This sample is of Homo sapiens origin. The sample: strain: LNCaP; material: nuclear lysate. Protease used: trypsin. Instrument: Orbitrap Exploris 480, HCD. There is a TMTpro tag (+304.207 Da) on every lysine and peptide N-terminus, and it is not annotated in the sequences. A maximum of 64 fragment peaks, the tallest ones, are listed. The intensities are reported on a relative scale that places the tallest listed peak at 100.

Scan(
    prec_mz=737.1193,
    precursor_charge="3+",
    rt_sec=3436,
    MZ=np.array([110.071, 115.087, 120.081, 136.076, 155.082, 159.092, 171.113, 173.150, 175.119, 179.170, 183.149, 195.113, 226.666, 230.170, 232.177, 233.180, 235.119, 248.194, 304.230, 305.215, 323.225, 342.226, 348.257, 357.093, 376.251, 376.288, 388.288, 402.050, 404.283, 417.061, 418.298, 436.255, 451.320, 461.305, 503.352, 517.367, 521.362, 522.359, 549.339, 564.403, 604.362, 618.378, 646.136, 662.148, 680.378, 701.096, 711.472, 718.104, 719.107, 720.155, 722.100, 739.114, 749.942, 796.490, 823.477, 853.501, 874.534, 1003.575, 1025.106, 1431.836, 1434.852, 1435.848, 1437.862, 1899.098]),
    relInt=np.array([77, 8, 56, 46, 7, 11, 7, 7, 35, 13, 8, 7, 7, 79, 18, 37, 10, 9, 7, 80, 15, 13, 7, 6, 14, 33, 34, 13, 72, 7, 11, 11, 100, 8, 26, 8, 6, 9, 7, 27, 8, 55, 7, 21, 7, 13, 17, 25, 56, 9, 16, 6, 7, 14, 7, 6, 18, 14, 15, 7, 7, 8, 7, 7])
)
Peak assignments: 451.320 (y(1)) | 564.403 (y(2)) | 711.472 (y(3)) | 874.534 (y(4)) | 1003.575 (y(5)) | 796.490 (y(8)++) | 404.283 (b(1)) | 503.352 (b(2)) | 618.378 (b(3)) | 749.942 (b(8)++) | 823.477 (b(9)++) | 376.288 (a(1)) | 120.081 (immonium F) | 136.076 (immonium Y) | 305.215 (cleaved tag)
Possible identities:
- VVN(deam)GKVEYFLK: 0.99
Elemental formula: C86[13C]21H172N16[15N]6O26 | Mass error: +0.9 ppm | Precursor neutral mass: 2208.336 Da